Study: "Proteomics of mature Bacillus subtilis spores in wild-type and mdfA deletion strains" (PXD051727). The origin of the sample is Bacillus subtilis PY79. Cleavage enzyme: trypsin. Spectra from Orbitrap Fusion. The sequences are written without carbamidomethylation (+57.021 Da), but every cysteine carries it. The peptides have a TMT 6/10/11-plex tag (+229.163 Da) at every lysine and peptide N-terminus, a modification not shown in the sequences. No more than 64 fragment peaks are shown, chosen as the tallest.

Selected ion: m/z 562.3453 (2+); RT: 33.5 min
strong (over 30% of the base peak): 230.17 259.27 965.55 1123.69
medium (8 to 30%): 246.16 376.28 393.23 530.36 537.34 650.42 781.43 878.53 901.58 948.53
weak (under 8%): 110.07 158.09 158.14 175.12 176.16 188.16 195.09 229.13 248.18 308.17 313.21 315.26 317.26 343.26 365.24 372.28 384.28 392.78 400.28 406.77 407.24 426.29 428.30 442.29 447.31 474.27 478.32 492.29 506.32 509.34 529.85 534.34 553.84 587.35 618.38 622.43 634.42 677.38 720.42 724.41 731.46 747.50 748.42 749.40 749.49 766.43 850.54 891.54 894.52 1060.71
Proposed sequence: IGHIVEAR (99%)
Elemental formula: C47[13C]4H87N14[15N]O13
Calculated monoisotopic mass: 1122.6712 Da
Error: +4.3 ppm
Intensity explained: 43%
Cleavages seen: 7 of 7
Source protein: Pyridoxal 5'-phosphate synthase subunit PdxS (pdxS, P37527)
Neutral mass: 1122.676 Da
Order not shown by the fragments: none
Assigned peaks: 175.12 = y1, 246.16 = y2, 474.27 = y4, 587.35 = y5, 724.41 = y6, 781.43 = y7, 343.26 = b1, 400.28 = b2, 537.34 = b3, 650.42 = b4, 749.49 = b5, 878.53 = b6, 158.09 = y1-NH3, 229.13 = y2-NH3, 315.26 = a1, 372.28 = a2, 509.34 = a3, 622.43 = a4, 850.54 = a6, 553.84 = parent-NH3(2+), 1123.69 = parent, 308.17 = GHI internal, 407.24 = GHIV internal, 110.07 = Imm-H, 230.17 = intact tag